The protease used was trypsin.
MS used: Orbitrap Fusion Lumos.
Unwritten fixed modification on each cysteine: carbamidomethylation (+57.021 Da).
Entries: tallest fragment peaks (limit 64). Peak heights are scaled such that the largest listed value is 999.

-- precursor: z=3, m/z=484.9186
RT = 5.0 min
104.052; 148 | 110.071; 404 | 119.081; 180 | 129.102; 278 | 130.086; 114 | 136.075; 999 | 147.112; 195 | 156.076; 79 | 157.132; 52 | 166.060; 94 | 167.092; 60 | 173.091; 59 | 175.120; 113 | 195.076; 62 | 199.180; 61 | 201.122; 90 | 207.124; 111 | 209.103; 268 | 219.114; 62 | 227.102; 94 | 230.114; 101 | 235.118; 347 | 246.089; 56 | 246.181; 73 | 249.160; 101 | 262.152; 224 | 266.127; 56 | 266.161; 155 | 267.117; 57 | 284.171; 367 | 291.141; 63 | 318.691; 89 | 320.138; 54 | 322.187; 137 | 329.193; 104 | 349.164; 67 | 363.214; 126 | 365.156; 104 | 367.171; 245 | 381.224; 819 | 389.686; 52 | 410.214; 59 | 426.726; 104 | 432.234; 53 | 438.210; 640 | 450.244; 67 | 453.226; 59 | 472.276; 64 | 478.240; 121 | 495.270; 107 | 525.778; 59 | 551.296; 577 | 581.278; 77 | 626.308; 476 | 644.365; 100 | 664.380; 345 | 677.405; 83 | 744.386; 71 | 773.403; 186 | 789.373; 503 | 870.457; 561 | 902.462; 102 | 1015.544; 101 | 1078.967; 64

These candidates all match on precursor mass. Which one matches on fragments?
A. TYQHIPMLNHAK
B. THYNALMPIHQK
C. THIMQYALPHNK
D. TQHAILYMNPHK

Answer D: TQHAILYMNPHK. b and y ions matched: 1 for A, 1 for B, 2 for C and 13 for D.

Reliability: 99%
What each peak is: 104.052 = imm M | 110.071 = imm H | 129.102 = y1-H2O | 130.086 = y1-NH3 | 136.075 = imm Y | 147.112 = y1 | 207.124 = internal-PH-CO | 209.103 = internal-HA | 230.114 = b2 | 235.118 = internal-PH | 246.089 = internal-MN | 266.127 = internal-QH | 266.161 = y2-H2O | 284.171 = y2 | 322.187 = internal-HAI | 349.164 = b3-H2O | 363.214 = y3-H2O | 367.171 = b3 | 381.224 = y3 | 410.214 = a4 | 438.210 = b4 | 450.244 = internal-QHAI | 478.240 = y4-NH3 | 495.270 = y4 | 551.296 = b5 | 626.308 = y5 | 664.380 = b6 | 789.373 = y6 | 902.462 = y7 | 1015.544 = y8